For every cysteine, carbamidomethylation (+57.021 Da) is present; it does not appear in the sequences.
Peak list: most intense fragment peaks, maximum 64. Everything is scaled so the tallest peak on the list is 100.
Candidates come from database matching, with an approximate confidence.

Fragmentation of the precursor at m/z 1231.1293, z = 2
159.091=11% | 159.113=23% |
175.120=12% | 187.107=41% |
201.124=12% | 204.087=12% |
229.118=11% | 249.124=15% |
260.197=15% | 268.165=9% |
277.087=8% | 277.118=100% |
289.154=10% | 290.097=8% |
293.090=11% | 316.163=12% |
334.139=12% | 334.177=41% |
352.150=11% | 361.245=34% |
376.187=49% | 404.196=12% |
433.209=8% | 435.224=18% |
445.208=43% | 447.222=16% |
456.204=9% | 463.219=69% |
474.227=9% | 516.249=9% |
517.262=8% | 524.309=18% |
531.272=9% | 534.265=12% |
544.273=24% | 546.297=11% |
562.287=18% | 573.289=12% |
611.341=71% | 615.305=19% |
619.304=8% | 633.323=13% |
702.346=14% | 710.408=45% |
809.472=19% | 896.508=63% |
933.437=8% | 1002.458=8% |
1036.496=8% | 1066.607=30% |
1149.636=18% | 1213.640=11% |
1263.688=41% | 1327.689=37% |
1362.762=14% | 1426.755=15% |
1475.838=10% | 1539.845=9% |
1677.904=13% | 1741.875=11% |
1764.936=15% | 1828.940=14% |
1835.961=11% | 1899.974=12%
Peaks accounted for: none made
Candidate peptides: no peptide assigned

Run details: Experimental condition: organism: Meandrina meandrites; material: coral nubbin (tissue with skeleton). Enzymatic digestion was performed using trypsin. Data acquired on Orbitrap Fusion Lumos.